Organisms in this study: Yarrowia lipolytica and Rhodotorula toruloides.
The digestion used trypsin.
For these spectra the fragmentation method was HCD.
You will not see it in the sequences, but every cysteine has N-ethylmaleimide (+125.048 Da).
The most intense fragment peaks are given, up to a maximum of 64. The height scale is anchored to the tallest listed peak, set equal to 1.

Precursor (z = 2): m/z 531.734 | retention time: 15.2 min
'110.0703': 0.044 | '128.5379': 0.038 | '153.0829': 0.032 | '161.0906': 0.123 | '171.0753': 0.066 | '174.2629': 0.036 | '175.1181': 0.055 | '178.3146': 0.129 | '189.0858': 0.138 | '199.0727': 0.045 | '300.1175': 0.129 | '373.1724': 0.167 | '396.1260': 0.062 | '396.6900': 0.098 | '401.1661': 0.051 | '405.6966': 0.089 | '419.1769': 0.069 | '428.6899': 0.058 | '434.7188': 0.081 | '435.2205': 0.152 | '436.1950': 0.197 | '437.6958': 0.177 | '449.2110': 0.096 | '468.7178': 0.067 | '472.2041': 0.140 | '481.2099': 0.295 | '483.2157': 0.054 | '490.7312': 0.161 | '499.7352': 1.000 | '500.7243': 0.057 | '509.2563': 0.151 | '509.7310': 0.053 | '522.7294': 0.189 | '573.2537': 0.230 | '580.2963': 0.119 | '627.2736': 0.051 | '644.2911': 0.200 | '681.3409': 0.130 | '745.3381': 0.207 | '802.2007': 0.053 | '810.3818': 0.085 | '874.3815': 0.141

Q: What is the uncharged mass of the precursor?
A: 1061.453 Da, found by subtracting 1.00728 from the m/z and multiplying the difference by 2.

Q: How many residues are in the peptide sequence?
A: Length: 9 residues.

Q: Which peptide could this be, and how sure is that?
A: TSETAHNM(ox)R
Certainty: 99%

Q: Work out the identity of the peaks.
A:
499.74	parent-CH4SO^2
481.21	y8^2
573.25	y4
745.34	y6
644.29	y5
436.20	y3
522.73	parent-H2O^2
437.70	y7^2
373.17	y6^2
509.26	y4-CH4SO
874.38	y7
472.20	b5-H2O
189.09	b2
681.34	y6-CH4SO
300.12	b3-H2O
161.09	a2
580.30	y5-CH4SO
449.21	y8-CH4SO^2
405.70	y7-CH4SO^2
810.38	y7-CH4SO
419.18	b4
171.08	b2-H2O
428.69	y7-H2O^2
175.12	y1
401.17	b4-H2O
627.27	b6
110.07	Imm-H

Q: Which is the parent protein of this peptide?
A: Elongation factor 2 (AAT19DRAFT_14093, A0A2T0AAN7, Rhodotorula toruloides), residues 515 to 523 (other genes whose proteins hold it: 2).

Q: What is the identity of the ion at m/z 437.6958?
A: m/z 437.6958 is identified as y7^2, representing the last 7 residues (ETAHNMR), charge 2+.